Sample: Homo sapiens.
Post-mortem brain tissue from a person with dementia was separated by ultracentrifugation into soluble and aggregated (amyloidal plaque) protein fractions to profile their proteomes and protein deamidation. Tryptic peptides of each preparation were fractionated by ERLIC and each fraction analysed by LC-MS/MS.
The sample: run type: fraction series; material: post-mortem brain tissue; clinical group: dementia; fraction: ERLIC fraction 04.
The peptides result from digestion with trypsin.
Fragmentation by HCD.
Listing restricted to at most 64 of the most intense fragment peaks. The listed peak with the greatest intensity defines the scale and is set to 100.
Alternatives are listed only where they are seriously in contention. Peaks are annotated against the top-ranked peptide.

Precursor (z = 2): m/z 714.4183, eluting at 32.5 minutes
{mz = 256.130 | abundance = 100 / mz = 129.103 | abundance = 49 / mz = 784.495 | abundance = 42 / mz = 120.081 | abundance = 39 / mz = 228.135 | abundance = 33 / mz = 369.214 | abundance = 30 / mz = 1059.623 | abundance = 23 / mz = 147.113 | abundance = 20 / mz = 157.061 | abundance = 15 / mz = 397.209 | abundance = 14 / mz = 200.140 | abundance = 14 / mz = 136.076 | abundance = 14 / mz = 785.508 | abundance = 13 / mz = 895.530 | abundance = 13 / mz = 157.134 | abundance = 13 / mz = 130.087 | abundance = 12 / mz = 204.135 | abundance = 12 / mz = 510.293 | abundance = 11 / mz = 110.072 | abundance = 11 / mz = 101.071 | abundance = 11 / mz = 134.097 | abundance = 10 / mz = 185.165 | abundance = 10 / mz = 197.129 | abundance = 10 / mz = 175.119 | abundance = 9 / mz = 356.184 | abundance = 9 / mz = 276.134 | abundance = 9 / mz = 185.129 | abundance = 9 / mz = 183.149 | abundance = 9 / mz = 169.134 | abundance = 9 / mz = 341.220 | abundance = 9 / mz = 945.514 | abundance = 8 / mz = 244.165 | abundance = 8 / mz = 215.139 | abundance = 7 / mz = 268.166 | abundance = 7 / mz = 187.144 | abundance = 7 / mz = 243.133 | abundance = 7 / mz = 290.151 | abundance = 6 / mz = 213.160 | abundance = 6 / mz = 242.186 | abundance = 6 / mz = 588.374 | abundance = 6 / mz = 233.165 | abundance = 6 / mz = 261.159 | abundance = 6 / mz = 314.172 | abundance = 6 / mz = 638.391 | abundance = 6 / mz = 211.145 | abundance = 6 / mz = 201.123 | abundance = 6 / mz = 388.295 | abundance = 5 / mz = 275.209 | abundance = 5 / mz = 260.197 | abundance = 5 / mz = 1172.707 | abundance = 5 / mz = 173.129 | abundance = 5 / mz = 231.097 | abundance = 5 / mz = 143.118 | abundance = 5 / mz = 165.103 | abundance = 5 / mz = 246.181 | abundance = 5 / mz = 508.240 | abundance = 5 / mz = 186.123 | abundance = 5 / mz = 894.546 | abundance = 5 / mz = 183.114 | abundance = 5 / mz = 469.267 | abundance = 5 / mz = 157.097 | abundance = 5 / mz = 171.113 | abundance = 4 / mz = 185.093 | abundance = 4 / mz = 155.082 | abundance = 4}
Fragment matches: y1 +K 147.11, y2 +K 275.21, y3 +L 388.30, y5 +AE 588.37, y7 +PV 784.50, y9 +FQ 1059.62, y10 +I 1172.71, b1 +(+42.01)-N 157.06, b2 +V 256.13, b3 +I 369.21, y1-H2O 129.10, y1-NH3 130.09, y8-H2O 894.55, y8-NH3 895.53, a2 228.14, a3 341.22, VA-CO internal 143.12, PV-CO internal 169.13, VA internal 171.11, VI-CO internal 185.17, PV internal 197.13, VI internal 213.16, EL-CO internal 215.14, IF-CO internal 233.17, LK internal 242.19, EL internal 243.13, IF internal 261.16, PVA internal 268.17, FQ internal 276.13, AEL internal 314.17, PVAE internal 397.21, PVAEL internal 510.29, PVAELK internal 638.39, immonium Q 101.07, immonium F 120.08
Interpretation: (+42.01)-NVIFQPVAELKK
Estimated confidence: 99%
Modifications: acetylation on the N-terminus
Calculated monoisotopic mass: 1426.8184 Da
Cleavages seen: 8 of 11
Protein: ATP-dependent 6-phosphofructokinase, platelet type (PFKP, Q01813)
Species: Homo sapiens
Neutral mass: 1426.822 Da
Order taken from the database: F4-Q5, P6-V7, A8-E9